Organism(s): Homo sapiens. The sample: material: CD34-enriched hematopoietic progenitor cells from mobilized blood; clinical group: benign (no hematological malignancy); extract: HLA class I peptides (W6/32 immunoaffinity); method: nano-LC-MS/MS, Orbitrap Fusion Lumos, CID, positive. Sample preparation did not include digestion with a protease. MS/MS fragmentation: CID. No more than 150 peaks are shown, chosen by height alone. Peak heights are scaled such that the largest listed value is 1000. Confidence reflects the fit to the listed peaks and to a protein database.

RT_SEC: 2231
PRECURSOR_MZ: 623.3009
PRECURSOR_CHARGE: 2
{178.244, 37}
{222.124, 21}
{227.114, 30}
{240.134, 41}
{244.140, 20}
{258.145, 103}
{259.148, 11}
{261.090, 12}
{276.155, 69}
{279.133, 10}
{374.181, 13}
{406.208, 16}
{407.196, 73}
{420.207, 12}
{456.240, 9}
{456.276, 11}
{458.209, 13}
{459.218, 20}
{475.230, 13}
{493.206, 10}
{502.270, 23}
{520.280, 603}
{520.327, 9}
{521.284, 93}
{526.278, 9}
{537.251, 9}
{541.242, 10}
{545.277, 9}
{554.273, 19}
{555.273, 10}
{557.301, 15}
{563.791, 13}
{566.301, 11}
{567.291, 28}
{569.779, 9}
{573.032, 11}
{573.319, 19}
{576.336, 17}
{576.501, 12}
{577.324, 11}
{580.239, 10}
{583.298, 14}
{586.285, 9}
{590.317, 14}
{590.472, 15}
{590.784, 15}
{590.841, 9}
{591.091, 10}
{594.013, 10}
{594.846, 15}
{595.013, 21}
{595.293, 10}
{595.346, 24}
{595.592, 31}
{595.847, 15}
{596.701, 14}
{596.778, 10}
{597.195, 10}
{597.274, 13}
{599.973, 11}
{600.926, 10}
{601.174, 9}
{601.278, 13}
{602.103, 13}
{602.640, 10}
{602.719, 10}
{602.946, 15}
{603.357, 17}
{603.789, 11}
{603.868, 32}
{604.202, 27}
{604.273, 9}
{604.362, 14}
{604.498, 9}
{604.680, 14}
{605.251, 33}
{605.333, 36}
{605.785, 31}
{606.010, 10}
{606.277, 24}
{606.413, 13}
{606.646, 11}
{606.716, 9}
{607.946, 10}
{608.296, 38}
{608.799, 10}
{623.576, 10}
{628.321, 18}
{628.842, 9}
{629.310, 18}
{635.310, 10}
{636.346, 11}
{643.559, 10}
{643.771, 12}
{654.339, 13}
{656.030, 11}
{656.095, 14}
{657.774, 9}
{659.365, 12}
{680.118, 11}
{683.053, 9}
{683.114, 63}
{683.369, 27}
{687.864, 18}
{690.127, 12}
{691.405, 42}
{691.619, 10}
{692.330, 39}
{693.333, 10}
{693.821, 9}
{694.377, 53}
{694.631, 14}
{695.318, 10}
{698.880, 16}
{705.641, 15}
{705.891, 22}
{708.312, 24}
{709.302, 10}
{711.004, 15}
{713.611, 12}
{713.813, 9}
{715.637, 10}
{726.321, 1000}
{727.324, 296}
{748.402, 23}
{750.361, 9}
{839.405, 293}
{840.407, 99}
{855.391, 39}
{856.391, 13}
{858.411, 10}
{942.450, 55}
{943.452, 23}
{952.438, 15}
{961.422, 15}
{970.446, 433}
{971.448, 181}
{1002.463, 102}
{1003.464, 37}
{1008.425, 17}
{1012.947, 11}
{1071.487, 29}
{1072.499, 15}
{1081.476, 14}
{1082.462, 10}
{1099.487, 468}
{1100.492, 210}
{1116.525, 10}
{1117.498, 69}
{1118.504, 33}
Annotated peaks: 276.155 is y2 +EK, 407.196 is y3 +M, 520.280 is y4 +L, 635.310 is y5 +D, 692.330 is y6 +G, 855.391 is y7 +Y, 1002.463 is y8 +F, 244.140 is b2 +SR, 554.273 is b4 +FY, 726.321 is b6 +GD, 839.405 is b7 +L, 420.207 is b7++, 970.446 is b8 +M, 1099.487 is b9 +E, 258.145 is y2-H2O, 502.270 is y4-H2O, 227.114 is b2-NH3, 374.181 is b3-NH3, 537.251 is b4-NH3, 708.312 is b6-H2O, 952.438 is b8-H2O, 1081.476 is b9-H2O, 1082.462 is b9-NH3, 541.242 is b9-H2O++, 526.278 is a4, 942.450 is a8, 1071.487 is a9, 261.090 is internal ME, 259.148 is y2-H2O isotope, 521.284 is y4 isotope, 555.273 is b4 isotope, 693.333 is y6 isotope, 727.324 is b6 isotope, 840.407 is b7 isotope, 856.391 is y7 isotope, 943.452 is a8 isotope, 971.448 is b8 isotope, 1003.464 is y8 isotope, 1072.499 is a9 isotope, 1100.492 is b9 isotope
Likeliest peptide: SRFYGDLMEK
Confidence: 0.99
Mass error: +1.0 ppm; Intensity explained: 71%; Bond coverage: 8 of 9; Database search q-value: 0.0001; Protein match: Probable ATP-dependent RNA helicase DDX23 (DDX23, Q9BUQ8); Protein positions: 317-326; Taxon: Homo sapiens; Measured neutral mass: 1244.587 Da